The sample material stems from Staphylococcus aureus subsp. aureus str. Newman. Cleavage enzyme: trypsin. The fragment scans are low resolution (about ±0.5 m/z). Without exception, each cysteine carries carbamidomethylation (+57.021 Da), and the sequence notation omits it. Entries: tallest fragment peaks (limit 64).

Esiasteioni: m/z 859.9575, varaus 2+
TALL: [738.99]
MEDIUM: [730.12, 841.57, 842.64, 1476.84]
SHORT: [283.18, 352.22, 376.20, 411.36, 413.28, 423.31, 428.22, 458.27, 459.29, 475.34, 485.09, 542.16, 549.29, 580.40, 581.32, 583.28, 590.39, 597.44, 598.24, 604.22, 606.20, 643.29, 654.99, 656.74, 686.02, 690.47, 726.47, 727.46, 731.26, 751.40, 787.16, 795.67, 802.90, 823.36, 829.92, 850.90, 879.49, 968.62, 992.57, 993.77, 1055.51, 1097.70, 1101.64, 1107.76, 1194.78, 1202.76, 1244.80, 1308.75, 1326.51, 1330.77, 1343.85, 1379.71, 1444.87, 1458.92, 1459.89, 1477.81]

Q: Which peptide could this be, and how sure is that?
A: NKPANSDIKFEVTQK, 0.99

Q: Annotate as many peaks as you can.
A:
738.99	y13++
1476.84	y13
730.12	y13-H2O++
992.57	y8
751.40	y6
727.46	b7
1477.81	y13 iso1
1194.78	y10
1308.75	y11
1459.89	y13-NH3
879.49	y7
376.20	y3
823.36	b8-NH3
1343.85	b12
1458.92	y13-H2O
1107.76	y9
1244.80	b11
690.47	y12++
604.22	y5
654.99	y11++
475.34	y4
968.62	b9
993.77	y8 iso1

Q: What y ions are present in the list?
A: y3, y4, y5, y6, y7, y8, y9, y10, y11, y12 and y13.

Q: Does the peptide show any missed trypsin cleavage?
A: n = 1; after K9.

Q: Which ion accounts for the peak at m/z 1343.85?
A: m/z 1343.85 = b12; the first 12 residues (NKPANSDIKFEV), charge 1+.

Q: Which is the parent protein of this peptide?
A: Neutral metalloproteinase (aur, A0A0H3KFC0), residues 32 to 46.